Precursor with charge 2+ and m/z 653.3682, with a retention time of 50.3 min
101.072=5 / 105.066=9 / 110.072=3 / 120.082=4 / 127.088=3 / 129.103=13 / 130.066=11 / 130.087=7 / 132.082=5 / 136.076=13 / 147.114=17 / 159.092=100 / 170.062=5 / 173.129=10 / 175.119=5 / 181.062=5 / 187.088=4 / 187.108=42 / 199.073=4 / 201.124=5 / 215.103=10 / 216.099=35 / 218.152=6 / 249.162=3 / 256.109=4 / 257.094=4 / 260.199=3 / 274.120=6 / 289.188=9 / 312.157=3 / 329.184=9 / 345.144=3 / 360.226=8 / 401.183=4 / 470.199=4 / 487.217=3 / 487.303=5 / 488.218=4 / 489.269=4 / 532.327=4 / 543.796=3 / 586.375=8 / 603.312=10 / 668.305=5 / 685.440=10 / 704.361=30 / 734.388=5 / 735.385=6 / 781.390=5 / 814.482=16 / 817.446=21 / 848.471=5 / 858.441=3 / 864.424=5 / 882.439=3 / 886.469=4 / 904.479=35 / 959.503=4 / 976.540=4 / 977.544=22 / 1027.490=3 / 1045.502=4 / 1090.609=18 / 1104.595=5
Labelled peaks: y1 +R at 175.12; y4 +IQA at 487.30; y5 +V at 586.38; y6 +V at 685.44; y7 +E at 814.48; y8 +Y at 977.54; y8++ at 489.27; b2 +SQ at 216.10; b3 +L at 329.18; b2-NH3 at 199.07; b3-NH3 at 312.16; Q immonium at 101.07; Y immonium at 136.08
Assignment: SQLYEVVIQAR (confidence 0.99)
Modified residues: none
Bonds covered: 7 of 10
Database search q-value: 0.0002
Species: Saccharomyces cerevisiae
Observed mass: 1304.722 Da
Order taken from the database: S1-Q2, I8-A10

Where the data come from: Organism of origin: Saccharomyces cerevisiae. Sample conditions: material: mitochondria; genotype: fmp40 deletion; method: Orbitrap Exploris 480, DDA positive mode. The proteins had been digested by trypsin. MS2 fragmentation method: HCD.